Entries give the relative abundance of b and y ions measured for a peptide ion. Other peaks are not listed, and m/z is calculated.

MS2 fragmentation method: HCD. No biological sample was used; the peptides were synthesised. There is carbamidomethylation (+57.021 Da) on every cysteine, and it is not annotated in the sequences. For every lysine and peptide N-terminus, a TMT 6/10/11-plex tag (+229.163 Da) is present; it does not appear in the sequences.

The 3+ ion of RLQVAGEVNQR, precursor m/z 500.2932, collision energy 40
• m/z 175.1190: 540 "y1"
• m/z 193.6393: 240 "b1^2+"
• m/z 250.1813: 60 "b2^2+"
• m/z 303.1775: 100 "y2"
• m/z 314.2106: 260 "b3^2+"
• m/z 363.7448: 100 "b4^2+"
• m/z 386.2713: 70 "b1"
• m/z 399.2634: 130 "b5^2+"
• m/z 417.2205: 210 "y3"
• m/z 427.7741: 260 "b6^2+"
• m/z 492.2954: 1000 "b7^2+"
• m/z 499.3554: 370 "b2"
• m/z 516.2889: 360 "y4"
• m/z 541.8296: 150 "b8^2+"
• m/z 598.8511: 170 "b9^2+"
• m/z 627.4139: 70 "b3"
• m/z 645.3315: 110 "y5"
• m/z 662.8804: 60 "b10^2+"
• m/z 702.3529: 620 "y6"
• m/z 726.4824: 30 "b4"
• m/z 773.3900: 580 "y7"
• m/z 797.5195: 20 "b5"
• m/z 854.5410: 50 "b6"
• m/z 872.4584: 150 "y8"
• m/z 983.5836: 190 "b7"
• m/z 1000.5170: 50 "y9"
• m/z 1082.6520: 20 "b8"
• m/z 1113.6011: 50 "y10"
• m/z 1196.6949: 20 "b9"

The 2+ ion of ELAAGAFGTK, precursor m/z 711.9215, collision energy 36
• m/z 359.2128: 1000 "b1"
• m/z 376.2757: 310 "y1"
• m/z 472.2969: 640 "b2"
• m/z 477.3234: 150 "y2"
• m/z 534.3448: 510 "y3"
• m/z 543.3340: 800 "b3"
• m/z 614.3711: 400 "b4"
• m/z 671.3926: 390 "b5"
• m/z 681.4133: 490 "y4"
• m/z 742.4297: 500 "b6"
• m/z 752.4504: 180 "y5"
• m/z 809.4719: 650 "y6"
• m/z 880.5090: 630 "y7"
• m/z 889.4981: 210 "b7"
• m/z 946.5195: 120 "b8"
• m/z 951.5461: 520 "y8"
• m/z 1047.5673: 90 "b9"
• m/z 1064.6301: 390 "y9"

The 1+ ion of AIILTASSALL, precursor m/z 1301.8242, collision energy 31
• m/z 245.1860: 10 "y2"
• m/z 301.2073: 290 "b1"
• m/z 414.2914: 700 "b2"
• m/z 527.3754: 1000 "b3"
• m/z 640.4595: 890 "b4"
• m/z 741.5072: 610 "b5"
• m/z 775.4560: 20 "y8"
• m/z 812.5443: 410 "b6"
• m/z 899.5764: 480 "b7"
• m/z 986.6083: 230 "b8"
• m/z 1057.6455: 290 "b9"

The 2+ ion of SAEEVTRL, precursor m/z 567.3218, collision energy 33
• m/z 132.1019: 70 "y1"
• m/z 288.2030: 70 "y2"
• m/z 317.2022: 240 "b1"
• m/z 373.7058: 10 "y6^2+"
• m/z 388.2393: 110 "b2"
• m/z 389.2507: 80 "y3"
• m/z 488.3191: 390 "y4"
• m/z 501.7745: 1000 "b7^2+"
• m/z 517.2819: 400 "b3"
• m/z 617.3617: 210 "y5"
• m/z 646.3245: 770 "b4"
• m/z 745.3929: 410 "b5"
• m/z 746.4043: 200 "y6"
• m/z 817.4414: 120 "y7"
• m/z 846.4406: 180 "b6"

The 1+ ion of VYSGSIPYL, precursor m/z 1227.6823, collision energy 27
• m/z 329.2386: 70 "b1"
• m/z 392.2180: 60 "y3"
• m/z 492.3019: 70 "b2"
• m/z 505.3021: 10 "y4"
• m/z 579.3340: 50 "b3"
• m/z 636.3555: 40 "b4"
• m/z 723.3875: 350 "b5"
• m/z 836.4716: 1000 "b6"
• m/z 933.5243: 20 "b7"
• m/z 1096.5876: 80 "b8"